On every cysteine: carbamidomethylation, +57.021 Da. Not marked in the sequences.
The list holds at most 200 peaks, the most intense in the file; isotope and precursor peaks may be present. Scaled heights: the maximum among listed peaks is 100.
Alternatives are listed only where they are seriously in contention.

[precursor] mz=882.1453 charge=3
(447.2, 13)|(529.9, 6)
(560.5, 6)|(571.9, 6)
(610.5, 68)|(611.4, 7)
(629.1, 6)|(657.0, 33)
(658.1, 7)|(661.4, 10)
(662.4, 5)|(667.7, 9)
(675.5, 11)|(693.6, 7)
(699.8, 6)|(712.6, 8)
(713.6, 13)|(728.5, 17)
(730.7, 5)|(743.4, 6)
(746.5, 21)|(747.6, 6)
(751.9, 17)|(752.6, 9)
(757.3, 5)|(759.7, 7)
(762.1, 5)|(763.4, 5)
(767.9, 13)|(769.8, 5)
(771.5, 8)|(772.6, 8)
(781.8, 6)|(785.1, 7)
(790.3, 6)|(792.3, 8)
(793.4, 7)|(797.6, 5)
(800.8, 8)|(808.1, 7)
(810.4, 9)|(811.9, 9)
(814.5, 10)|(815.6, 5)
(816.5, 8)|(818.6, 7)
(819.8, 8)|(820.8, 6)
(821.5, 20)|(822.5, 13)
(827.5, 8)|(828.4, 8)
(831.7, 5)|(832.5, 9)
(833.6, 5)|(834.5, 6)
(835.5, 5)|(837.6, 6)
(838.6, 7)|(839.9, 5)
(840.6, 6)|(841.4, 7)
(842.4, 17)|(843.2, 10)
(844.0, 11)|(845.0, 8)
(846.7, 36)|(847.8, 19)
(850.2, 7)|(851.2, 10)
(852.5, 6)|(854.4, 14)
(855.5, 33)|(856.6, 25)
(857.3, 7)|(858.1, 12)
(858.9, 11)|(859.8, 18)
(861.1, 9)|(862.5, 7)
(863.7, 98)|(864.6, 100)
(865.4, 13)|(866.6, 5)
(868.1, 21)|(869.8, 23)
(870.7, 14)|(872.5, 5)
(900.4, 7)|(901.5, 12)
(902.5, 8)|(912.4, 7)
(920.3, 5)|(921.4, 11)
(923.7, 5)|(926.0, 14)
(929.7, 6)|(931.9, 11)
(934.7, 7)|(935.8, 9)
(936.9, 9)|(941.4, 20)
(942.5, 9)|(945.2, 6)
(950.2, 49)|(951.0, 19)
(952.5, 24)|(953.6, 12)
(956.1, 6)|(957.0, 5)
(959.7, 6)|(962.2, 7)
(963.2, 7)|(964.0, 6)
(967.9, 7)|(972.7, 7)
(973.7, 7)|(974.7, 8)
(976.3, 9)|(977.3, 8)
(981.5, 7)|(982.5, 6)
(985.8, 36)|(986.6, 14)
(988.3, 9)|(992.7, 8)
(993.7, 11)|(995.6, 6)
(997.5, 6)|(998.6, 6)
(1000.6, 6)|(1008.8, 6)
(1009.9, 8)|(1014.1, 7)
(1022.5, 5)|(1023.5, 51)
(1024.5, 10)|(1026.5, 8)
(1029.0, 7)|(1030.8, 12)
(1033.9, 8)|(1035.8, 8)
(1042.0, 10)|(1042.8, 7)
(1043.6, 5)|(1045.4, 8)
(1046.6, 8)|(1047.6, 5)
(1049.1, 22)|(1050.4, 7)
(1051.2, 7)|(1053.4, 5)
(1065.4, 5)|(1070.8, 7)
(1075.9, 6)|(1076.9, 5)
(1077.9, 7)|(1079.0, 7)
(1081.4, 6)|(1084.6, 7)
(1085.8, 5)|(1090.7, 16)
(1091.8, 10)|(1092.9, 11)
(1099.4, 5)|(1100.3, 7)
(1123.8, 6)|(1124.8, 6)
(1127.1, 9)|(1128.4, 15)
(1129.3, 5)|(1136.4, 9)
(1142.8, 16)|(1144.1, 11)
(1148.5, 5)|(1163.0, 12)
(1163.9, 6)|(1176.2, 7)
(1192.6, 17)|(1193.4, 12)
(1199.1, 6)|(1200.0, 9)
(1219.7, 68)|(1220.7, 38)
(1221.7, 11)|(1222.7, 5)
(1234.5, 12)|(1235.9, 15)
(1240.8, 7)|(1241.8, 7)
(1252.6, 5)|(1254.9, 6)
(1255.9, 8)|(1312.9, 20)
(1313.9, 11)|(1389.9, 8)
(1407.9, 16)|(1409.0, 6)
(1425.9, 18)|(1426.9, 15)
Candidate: IFLTSLAPEAVLGLPGLMCTINASR - firm, 99%
Chemical formula: C118H198N30O34S2
Calculated monoisotopic mass: 2643.4128 Da
Precursor mass error: +0.5 ppm
Explained intensity: 26%
Backbone bonds with an ion: 14 of 24
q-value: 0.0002
Source protein: SAP domain-containing protein (CHLRE_09g394700v5, A0A2K3DD86)
Protein positions: 607-631
Labelled peaks: y5 at 560.5, y11^2+ at 610.5, b13^2+ at 657.0, y6 at 661.4, y6 iso1 at 662.4, b6 at 675.5, b14^2+ at 713.6, b7-H2O at 728.5, b7 at 746.5, b7 iso1 at 747.6, y7 at 821.5, y7 iso1 at 822.5, y17^2+ at 901.5, y18^2+ at 950.2, y8 at 952.5, y8 iso1 at 953.6, b9 at 972.7, y19^2+ at 985.8, y22^2+ at 1136.4, b11 at 1142.8, y11 at 1219.7, y11 iso1 at 1220.7, b24^2+ at 1235.9, b12 at 1255.9, b13 at 1312.9, b13 iso1 at 1313.9, b14-H2O at 1407.9, b14-H2O iso1 at 1409.0, b14 at 1425.9, b14 iso1 at 1426.9

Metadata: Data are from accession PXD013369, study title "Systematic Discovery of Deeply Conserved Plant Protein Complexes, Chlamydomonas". Derived from Chlamydomonas reinhardtii. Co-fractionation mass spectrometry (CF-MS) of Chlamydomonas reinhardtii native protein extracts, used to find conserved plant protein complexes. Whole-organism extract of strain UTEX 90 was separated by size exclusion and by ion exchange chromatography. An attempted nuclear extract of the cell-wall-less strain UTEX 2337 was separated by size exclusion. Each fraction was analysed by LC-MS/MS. Recorded for this sample: run type: fraction series; strain: UTEX 2337 (cell wall-less); material: whole cells; extract: nuclear extract (CelLytic PN kit); method: size exclusion fractionation (BioSep-SEC-s4000), Orbitrap Fusion; fraction: 27. Digestion enzyme: trypsin. Fragments were measured at unit resolution, so match them within 0.5 m/z.